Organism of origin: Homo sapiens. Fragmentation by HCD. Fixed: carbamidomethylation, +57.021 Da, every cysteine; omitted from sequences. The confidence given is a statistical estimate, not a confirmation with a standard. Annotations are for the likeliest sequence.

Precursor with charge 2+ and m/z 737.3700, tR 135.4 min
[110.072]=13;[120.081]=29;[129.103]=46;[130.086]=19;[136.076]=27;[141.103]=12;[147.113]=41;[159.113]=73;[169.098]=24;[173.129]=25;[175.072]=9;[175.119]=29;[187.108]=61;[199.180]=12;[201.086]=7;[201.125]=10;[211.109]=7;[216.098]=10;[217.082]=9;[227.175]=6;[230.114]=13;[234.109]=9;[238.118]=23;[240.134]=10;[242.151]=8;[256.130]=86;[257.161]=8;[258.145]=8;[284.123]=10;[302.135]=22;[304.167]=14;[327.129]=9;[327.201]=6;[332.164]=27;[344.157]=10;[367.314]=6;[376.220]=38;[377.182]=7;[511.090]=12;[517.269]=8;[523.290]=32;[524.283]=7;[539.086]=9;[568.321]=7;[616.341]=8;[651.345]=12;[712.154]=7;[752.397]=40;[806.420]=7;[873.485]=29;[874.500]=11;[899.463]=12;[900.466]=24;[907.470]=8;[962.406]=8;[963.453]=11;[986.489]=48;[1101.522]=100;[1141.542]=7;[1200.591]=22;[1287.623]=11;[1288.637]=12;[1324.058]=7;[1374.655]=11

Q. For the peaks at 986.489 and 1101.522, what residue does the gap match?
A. The two peaks differ by 115.033; this matches aspartate (D), residue mass 115.027.

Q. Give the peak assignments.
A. 147.113 y1, 376.220 y3, 523.290 y4, 651.345 y5, 752.397 y6, 899.463 y7, 986.489 y8, 1101.522 y9, 1200.591 y10, 1287.623 y11, 1374.655 y12, 187.108 b2, 129.103 y1-H2O, 130.086 y1-NH3, 257.161 y2-H2O, 258.145 y2-NH3, 169.098 b2-H2O, 256.130 b3-H2O, 159.113 a2, 175.072 int SS, 230.114 int TQ, 284.123 int SVD-H2O, 302.135 int SVD, 377.182 int FTQ, 120.081 imm(F), 1288.637 y11 isotope

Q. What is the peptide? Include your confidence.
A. VSSVDSFTQFTQK [90%]